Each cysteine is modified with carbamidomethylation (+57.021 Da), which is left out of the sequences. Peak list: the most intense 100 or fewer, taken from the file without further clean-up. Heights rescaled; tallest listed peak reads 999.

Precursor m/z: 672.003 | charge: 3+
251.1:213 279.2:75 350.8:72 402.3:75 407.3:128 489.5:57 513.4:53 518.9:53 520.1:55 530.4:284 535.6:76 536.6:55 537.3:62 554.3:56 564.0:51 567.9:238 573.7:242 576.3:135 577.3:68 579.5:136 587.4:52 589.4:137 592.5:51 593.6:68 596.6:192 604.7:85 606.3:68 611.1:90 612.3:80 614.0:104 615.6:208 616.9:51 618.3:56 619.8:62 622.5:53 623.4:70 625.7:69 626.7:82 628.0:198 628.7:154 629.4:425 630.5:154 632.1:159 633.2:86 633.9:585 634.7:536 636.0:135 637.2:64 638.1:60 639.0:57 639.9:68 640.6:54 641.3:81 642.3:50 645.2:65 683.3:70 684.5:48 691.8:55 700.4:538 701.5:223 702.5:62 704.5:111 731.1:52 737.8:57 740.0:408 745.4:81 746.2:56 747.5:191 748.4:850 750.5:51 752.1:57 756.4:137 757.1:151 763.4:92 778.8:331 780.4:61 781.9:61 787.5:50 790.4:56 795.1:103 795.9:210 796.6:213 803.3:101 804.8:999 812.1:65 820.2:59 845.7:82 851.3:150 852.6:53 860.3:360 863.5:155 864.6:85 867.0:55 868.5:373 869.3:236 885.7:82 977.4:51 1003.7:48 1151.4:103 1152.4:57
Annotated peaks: y3 = 402.3, y4 = 530.4, y5 = 629.4, y6 = 700.4, y7 = 863.5, y8 = 977.4, y8++ = 489.5, y10++ = 626.7, y11++ = 704.5, y13++ = 804.8, y14++ = 868.5, y14+++ = 579.5, y15+++ = 633.9, b2 = 279.2, b4 = 520.1, b6 = 763.4, b9 = 1151.4, b9++ = 576.3, a2 = 251.1, y5 isotope = 630.5, y6 isotope = 701.5, y7 isotope = 864.6, b9 isotope = 1152.4
Matches:
1. DYQISRCNNYAVKRNL (almost certain, 99%)
Molecular formula: C85H136N28O27S | Intensity explained: 36% | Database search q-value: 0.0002 | Protein match: Sterol 24-C-methyltransferase erg6 (erg6, O14321) | Position in protein: 157-172 | Protein's organism: Schizosaccharomyces pombe | Precursor neutral mass: 2012.987 Da

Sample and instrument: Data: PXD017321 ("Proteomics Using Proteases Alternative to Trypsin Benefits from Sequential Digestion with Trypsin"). The sample comes from Schizosaccharomyces pombe OY26. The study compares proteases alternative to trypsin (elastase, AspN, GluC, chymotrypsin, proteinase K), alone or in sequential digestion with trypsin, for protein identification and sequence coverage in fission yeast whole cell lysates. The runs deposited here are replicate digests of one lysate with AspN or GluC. Proteins were digested with Asp-N. Recorded with CID fragmentation (instrument: LTQ Orbitrap Elite). Low-resolution MS/MS; allow 0.5 m/z on fragment masses.